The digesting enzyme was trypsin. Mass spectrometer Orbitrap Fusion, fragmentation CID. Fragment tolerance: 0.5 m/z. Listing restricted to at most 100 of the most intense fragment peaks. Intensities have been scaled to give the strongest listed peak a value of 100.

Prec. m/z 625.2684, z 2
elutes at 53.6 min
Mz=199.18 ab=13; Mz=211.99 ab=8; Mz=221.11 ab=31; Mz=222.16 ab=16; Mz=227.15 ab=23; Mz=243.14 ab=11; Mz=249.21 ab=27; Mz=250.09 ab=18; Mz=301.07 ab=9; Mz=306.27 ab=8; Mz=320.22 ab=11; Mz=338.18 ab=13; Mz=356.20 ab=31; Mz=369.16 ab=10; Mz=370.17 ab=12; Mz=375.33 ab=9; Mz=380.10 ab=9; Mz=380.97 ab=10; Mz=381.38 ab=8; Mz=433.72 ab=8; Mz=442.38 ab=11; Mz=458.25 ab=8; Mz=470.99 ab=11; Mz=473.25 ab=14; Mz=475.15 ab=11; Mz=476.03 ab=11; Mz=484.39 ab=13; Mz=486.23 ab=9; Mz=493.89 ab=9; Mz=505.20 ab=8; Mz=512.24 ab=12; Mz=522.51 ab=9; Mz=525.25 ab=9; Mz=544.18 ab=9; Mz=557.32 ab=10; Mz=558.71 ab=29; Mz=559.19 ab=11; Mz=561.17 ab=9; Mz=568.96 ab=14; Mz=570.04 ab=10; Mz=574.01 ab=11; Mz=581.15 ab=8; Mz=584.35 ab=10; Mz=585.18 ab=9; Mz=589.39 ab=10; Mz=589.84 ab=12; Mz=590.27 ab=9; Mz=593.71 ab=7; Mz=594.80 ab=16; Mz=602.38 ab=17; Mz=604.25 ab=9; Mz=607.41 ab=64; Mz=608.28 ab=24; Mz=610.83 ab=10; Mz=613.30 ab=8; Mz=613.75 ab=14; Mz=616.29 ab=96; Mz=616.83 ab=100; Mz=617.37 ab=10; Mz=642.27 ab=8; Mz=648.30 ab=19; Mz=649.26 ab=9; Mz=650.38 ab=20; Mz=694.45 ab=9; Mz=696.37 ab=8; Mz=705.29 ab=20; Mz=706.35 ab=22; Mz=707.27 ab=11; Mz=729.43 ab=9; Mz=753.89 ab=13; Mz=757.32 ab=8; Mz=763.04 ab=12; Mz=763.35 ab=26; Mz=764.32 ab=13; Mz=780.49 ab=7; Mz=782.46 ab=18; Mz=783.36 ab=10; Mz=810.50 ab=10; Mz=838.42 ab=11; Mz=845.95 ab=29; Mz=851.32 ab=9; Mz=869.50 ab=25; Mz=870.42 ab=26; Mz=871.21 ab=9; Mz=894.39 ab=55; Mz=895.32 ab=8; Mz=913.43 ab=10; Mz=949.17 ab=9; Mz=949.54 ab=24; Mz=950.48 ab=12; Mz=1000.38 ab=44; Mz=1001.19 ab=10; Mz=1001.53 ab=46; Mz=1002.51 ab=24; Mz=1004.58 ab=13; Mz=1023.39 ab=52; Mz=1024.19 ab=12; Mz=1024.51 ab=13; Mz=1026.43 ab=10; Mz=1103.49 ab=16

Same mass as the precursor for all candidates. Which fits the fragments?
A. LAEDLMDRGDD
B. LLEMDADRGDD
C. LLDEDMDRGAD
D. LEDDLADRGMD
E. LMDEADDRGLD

Choose B, LLEMDADRGDD. Count the b and y ions that match: 5 for A, 13 for B, 6 for C, 5 for D and 4 for E.

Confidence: very strong
Annotation: a(2) 199.18, b(2) 227.15, y(2) 249.21, y(3) 306.27, b(3)-H2O 338.18, b(3) 356.20, y(9)^2 512.24, y(10)^2 568.96, b(5)-H2O 584.35, b(5) 602.38, precursor-H2O^2 616.29, y(6) 648.30, y(6) M+1 649.26, y(7) 763.35, y(7) M+1 764.32, y(8) 894.39, y(8) M+1 895.32, b(9) 1001.53, b(9) M+1 1002.51, y(9) 1023.39